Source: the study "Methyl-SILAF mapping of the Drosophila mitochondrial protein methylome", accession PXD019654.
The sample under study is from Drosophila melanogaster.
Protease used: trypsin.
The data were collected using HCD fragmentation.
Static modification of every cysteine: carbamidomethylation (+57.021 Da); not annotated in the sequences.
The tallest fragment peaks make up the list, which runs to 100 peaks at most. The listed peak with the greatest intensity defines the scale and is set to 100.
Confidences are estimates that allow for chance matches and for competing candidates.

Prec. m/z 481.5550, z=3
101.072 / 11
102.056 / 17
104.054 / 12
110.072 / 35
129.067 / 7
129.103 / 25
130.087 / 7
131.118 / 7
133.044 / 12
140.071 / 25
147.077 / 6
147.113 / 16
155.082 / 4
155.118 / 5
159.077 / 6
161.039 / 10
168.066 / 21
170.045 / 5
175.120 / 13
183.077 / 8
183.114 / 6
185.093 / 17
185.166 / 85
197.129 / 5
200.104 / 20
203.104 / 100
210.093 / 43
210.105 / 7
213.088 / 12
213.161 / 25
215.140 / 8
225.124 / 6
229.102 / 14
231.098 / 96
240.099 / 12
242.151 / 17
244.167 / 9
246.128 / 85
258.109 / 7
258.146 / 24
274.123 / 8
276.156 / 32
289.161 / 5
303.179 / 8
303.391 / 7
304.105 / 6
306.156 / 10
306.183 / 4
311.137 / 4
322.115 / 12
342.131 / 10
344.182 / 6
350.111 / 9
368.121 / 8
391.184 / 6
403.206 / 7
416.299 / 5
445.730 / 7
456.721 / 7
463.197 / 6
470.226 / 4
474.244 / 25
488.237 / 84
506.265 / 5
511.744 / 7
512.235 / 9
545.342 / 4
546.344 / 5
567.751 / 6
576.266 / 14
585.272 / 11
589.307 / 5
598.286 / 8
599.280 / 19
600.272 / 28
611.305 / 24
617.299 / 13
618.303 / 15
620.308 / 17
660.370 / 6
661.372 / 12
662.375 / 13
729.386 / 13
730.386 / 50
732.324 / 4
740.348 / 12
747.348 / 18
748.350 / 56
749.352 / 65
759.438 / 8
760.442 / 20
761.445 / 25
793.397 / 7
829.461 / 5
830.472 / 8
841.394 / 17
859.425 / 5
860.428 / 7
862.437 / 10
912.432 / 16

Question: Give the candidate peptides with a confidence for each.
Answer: CIEQATEHANNR 99%

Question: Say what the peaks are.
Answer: [(175.120, "y1 +R"), (289.161, "y2 +N"), (403.206, "y3 +N"), (474.244, "y4 +A"), (611.305, "y5 +H"), (306.156, "y5++"), (740.348, "y6 +E"), (841.394, "y7 +T"), (912.432, "y8 +A"), (456.721, "y8++"), (585.272, "y10++ +EQ"), (274.123, "b2 +CI"), (511.744, "y9-H2O++"), (512.235, "y9-NH3++"), (576.266, "y10-H2O++"), (133.044, "a1"), (246.128, "a2"), (101.072, "imm Q"), (102.056, "imm E"), (110.072, "imm H")]
Apparently also in the isolation window: TEIQPDEK/2 at m/z 480.24, with y1 147.113, b2 231.098, y2 276.156, b3 344.182, y3 391.184, y4 488.237, y6 729.386